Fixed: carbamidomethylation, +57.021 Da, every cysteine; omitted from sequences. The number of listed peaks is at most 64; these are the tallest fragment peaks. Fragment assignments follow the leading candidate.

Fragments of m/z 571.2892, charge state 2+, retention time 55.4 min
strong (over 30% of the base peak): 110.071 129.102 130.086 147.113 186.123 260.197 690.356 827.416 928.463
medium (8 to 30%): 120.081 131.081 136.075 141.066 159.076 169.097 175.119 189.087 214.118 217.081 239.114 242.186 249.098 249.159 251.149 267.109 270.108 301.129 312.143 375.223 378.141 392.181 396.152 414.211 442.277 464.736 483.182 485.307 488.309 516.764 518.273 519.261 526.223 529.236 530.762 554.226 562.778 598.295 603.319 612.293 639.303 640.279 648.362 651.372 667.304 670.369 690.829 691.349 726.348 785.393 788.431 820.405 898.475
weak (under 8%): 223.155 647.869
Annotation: 110.071 immonium H | 175.119 y1 | 186.123 a2 | 214.118 b2 | 414.211 y6^2 | 464.736 y7^2 | 562.778 precursor-NH3^2 | 603.319 y4 | 690.356 y5 | 820.405 b7-H2O | 827.416 y6 | 928.463 y7
Sequences that fit:
1) NVTHSWIER | 99%
PTMs: none; Precursor error: -3.3 ppm; Bond coverage: 5 of 8; Order not shown by the fragments: N1-V2, W6-E8
Another precursor seems to contribute: ASEEHLKQHYIDLK (3+), giving 147.113 y1 | 159.076 b2 | 260.197 y2 | 375.223 y3 | 488.309 y4 | 651.372 y5 | 667.304 b6 | 788.431 y6

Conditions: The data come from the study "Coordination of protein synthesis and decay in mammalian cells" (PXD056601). Organism: Mus musculus. Cleavage enzyme: trypsin. Mass spectrometer: Orbitrap Exploris 480. Fragmentation method: HCD.